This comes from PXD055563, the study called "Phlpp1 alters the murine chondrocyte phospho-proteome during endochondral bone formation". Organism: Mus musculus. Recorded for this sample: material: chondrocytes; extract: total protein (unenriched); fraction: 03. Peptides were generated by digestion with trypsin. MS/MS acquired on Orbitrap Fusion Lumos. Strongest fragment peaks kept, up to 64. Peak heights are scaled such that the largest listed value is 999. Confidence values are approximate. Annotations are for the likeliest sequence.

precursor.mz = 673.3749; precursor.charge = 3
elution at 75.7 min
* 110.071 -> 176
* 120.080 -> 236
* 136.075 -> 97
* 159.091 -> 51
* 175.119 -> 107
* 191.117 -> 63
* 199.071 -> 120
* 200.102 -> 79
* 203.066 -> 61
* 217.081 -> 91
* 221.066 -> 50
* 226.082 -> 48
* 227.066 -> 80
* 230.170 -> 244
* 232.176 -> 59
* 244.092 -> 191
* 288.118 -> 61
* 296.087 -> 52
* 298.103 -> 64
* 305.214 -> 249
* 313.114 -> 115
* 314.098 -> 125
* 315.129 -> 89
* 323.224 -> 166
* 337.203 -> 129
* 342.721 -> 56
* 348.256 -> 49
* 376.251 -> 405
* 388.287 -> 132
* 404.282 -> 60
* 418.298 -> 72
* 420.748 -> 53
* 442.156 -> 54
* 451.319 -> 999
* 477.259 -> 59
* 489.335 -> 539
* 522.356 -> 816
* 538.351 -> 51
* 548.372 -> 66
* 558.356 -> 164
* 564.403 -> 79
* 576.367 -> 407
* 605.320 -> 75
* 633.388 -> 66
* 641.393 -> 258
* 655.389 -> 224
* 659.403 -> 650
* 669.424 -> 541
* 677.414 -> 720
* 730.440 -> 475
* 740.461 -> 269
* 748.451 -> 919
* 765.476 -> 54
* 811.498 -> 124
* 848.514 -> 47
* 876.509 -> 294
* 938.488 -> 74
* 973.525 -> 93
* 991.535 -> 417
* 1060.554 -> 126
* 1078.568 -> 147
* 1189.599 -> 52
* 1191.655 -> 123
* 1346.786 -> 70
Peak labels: {"y1": 451.319, "y2": 522.356, "y3": 669.424, "y4": 740.461, "y5": 811.498, "b1": 376.251, "b2": 489.335, "b3": 576.367, "b4": 677.414, "b5": 748.451, "b6": 876.509, "b7": 991.535, "b8": 1078.568, "b3-18": 558.356, "b4-18": 659.403, "b5-18": 730.440, "b7-18": 973.525, "b8-18": 1060.554, "b9-18": 1189.599, "a1": 348.256, "a3": 548.372, "a6": 848.514, "SE-18 internal": 199.071, "AQ internal": 200.102, "DS internal": 203.066, "SE internal": 217.081, "QD internal": 244.092, "SEA internal": 288.118, "AQD internal": 315.129, "imm F": 120.080, "whole tag": 305.214}
Sequence: [TMTpro]-ALSTAQDSEAAFAK[TMTpro] (0.99)
Calculated monoisotopic mass: 2017.0977 Da
Mass error: +2.6 ppm
Explained intensity: 75%
Cleavages seen: 13 of 13
Protein match: Telomeric repeat-binding factor 2 (Terf2, O35144)
Observed mass: 2017.103 Da
Order taken from the database: none